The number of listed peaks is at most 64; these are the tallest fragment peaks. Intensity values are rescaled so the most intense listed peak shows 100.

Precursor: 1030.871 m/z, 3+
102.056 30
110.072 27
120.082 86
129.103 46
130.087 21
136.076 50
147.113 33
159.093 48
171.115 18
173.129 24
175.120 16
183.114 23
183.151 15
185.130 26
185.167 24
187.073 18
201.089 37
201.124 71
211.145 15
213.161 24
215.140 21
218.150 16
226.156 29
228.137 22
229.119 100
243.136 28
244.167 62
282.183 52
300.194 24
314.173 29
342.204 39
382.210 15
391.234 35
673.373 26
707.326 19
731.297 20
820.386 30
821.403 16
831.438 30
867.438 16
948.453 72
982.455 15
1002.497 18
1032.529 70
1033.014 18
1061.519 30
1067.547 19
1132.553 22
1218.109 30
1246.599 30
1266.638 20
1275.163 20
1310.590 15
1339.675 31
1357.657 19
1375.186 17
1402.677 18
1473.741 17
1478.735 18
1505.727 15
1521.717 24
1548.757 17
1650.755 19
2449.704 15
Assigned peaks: 147.113 [y1 +K], 244.167 [y2 +P], 391.234 [y3 +F], 1548.757 [y13], 831.438 [y14(2+) +I], 1067.547 [y19(2+)], 1218.109 [y22(2+) +TSI], 229.119 [b2 +VE], 342.204 [b3 +L], 129.103 [y1-H2O], 130.087 [y1-NH3], 226.156 [y2-H2O], 201.124 [a2], 314.173 [int. ELA], 102.056 [immonium E], 120.082 [immonium F]
Possible peptides: {"VELAELTSIGNSLTINKNDDLTELDFPK with an M+1 precursor": "30%", "VELAELTSIGN[Deamidated]SLTINKNDDLTELDFPK": "15%"}

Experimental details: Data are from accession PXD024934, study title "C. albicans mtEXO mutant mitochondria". The sample was prepared from Candida albicans. Recorded for this sample: material: isolated mitochondria; extract: FASP trypsin digest. Digestion of the proteins employed trypsin. Recorded with HCD fragmentation (instrument: LTQ Orbitrap Elite).